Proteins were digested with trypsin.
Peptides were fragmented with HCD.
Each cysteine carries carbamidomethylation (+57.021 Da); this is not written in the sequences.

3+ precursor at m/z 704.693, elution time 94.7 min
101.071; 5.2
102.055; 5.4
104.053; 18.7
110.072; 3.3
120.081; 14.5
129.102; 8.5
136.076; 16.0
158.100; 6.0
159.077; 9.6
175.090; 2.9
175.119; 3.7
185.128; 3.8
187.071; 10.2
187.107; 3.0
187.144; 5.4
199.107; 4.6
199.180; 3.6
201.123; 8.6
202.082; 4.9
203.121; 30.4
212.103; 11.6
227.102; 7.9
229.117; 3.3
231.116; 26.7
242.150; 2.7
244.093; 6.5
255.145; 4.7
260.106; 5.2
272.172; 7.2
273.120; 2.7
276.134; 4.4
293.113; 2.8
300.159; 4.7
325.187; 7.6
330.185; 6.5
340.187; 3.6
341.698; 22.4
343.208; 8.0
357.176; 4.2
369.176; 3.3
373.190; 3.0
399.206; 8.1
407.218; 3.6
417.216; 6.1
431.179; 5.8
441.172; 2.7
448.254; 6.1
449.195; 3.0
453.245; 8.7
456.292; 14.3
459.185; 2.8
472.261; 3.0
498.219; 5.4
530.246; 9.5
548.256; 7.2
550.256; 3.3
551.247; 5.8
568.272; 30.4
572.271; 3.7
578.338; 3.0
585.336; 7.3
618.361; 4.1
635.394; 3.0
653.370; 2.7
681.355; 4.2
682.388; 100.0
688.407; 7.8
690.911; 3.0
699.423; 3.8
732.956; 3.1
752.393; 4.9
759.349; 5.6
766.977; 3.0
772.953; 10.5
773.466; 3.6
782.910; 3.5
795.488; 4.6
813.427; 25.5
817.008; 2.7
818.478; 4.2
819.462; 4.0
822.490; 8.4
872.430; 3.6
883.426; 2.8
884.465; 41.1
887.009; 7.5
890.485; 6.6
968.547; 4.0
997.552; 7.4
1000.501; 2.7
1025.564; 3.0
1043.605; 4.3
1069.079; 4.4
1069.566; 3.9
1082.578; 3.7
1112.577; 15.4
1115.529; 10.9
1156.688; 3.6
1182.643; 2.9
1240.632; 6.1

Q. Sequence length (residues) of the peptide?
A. It has 19 residues.

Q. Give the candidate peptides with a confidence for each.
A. MVVSMPNLQDIAMPELAPR
Confidence: 99%

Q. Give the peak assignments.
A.
| m/z | ion |
|---|---|
| 101.07 | immonium Q |
| 102.06 | immonium E |
| 104.05 | immonium M |
| 175.12 | y1 |
| 185.13 | internal-IA |
| 187.11 | internal-VS |
| 199.11 | internal-PE-CO |
| 201.12 | internal-DI-CO |
| 203.12 | a2 |
| 212.10 | internal-PN |
| 227.10 | internal-PE |
| 229.12 | internal-DI |
| 231.12 | b2 |
| 242.15 | internal-LQ |
| 244.09 | internal-QD |
| 255.15 | y2-NH3 |
| 272.17 | y2 |
| 325.19 | internal-PNL |
| 330.19 | b3 |
| 340.19 | internal-PEL |
| 341.70 | y6^2 |
| 343.21 | y3 |
| 357.18 | internal-LQD |
| 399.21 | b4-H2O |
| 407.22 | y7^2 |
| 417.22 | b4 |
| 453.25 | internal-PNLQ |
| 456.29 | y4 |
| 530.25 | b5-H2O |
| 548.26 | b5 |
| 568.27 | internal-PNLQD |
| 585.34 | y5 |
| 681.36 | internal-PNLQDI |
| 682.39 | y6 |
| 759.35 | b7 |
| 782.91 | y14^2 |
| 813.43 | y7 |
| 872.43 | b8 |
| 883.43 | y16-NH3^2 |
| 884.47 | y8 |
| 997.55 | y9 |
| 1000.50 | b9 |
| 1112.58 | y10 |
| 1115.53 | b10 |
| 1240.63 | y11 |

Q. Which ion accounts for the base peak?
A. m/z 682.388: y6, the last 6 residues (PELAPR), charge 1+.